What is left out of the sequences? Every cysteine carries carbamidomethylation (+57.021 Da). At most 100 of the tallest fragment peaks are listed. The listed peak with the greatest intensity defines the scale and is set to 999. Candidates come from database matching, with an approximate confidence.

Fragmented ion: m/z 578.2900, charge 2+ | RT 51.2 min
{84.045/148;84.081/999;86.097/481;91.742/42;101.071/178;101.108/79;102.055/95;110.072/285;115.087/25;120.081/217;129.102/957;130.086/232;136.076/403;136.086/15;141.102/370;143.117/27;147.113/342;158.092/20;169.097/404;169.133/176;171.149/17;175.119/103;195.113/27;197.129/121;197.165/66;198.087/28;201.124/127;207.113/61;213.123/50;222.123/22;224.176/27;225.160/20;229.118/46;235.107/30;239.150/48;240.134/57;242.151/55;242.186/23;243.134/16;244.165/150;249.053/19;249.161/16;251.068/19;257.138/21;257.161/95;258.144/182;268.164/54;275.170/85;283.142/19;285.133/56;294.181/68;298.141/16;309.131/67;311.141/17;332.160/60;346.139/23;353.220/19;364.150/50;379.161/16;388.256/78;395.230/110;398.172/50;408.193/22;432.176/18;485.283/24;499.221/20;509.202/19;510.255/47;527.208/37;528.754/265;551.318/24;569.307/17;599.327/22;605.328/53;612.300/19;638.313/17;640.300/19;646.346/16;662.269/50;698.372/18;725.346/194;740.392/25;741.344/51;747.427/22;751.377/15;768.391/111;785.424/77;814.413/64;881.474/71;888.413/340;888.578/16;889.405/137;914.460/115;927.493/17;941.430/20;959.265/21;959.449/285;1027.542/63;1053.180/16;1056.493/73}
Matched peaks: 84.045 = Q-NH3 immonium, 84.081 = K-NH3 immonium, 101.071 = Q immonium, 101.108 = K immonium, 120.081 = F immonium, 129.102 = y1-H2O, 130.086 = y1-NH3, 136.076 = Y immonium, 147.113 = y1, 169.133 = a2, 197.129 = b2, 268.164 = b3, 294.181 = y2, 332.160 = PAY internal, 346.139 = DTF-H2O internal, 364.150 = DTF internal, 379.161 = YSQ internal, 395.230 = y3, 432.176 = SQDT internal, 510.255 = y4, 528.754 = y9++, 638.313 = y5, 725.346 = y6, 888.413 = y7, 941.430 = y8-H2O, 959.449 = y8, 1056.493 = y9
Call: VPAYSQDTFK, confident, 99%
Modifications: none
Formula: C53H78N12O17
Calculated mass: 1154.5608 Da
Share of listed intensity explained: 54%
Observed mass: 1154.565 Da
Residues the ladder does not order: none

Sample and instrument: In terms of species, the sample is from Homo sapiens. Fragmentation was done with HCD.